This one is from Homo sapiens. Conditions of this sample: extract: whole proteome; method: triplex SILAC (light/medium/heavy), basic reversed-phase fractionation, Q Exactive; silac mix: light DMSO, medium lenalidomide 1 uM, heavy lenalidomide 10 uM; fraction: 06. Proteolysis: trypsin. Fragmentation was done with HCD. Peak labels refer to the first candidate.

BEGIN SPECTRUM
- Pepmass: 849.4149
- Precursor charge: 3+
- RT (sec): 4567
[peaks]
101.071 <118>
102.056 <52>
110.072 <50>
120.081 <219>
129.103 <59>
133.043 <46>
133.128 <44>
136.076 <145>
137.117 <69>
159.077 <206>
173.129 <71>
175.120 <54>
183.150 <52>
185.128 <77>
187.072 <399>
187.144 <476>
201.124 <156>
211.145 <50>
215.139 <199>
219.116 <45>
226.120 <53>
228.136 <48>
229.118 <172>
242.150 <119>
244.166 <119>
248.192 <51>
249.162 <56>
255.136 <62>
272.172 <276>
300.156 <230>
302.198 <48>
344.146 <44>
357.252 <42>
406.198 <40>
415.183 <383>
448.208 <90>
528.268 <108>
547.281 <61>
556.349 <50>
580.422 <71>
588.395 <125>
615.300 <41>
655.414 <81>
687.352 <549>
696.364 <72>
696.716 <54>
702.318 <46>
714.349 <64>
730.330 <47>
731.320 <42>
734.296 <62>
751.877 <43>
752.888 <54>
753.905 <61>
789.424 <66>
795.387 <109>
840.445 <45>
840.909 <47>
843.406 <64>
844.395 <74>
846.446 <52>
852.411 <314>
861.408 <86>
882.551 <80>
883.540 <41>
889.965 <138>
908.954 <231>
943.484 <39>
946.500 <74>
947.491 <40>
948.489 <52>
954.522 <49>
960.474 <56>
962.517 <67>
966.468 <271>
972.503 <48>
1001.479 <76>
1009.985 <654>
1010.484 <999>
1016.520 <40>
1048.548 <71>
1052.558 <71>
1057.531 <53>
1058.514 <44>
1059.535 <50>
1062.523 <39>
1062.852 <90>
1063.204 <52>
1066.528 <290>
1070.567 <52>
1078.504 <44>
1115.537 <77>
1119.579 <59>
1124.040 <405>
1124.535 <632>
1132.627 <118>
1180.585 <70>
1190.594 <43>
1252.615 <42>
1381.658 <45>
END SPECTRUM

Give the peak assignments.
175.120,y(1)
272.172,y(2)
966.468,y(8)
687.352,y(12)^2+
751.877,y(13)^2+
795.387,y(14)^2+
852.411,y(15)^2+
908.954,y(16)^2+
1009.985,y(18)^2+
1066.528,y(19)^2+
1124.040,y(20)^2+
1180.585,y(21)^2+
187.072,b(2)
300.156,b(3)
415.183,b(4)
528.268,b(5)
615.300,b(6)
730.330,b(7)
843.406,b(8)
1001.479,y(18)-17^2+
1057.531,y(19)-18^2+
1115.537,y(20)-17^2+
159.077,a(2)
173.129,int. LS-28
185.128,int. AL
201.124,int. LS
228.136,int. IN
229.118,int. LD
102.056,immonium E
120.081,immonium F
1010.484,y(18)^2+ 13C
1124.535,y(20)^2+ 13C

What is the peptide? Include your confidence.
{"DALDLSDINSEPPRGSFPSFEPR": "confident"}

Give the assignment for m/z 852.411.
m/z 852.411 is identified as y(15)^2+, representing the last 15 residues (NSEPPRGSFPSFEPR), charge 2+.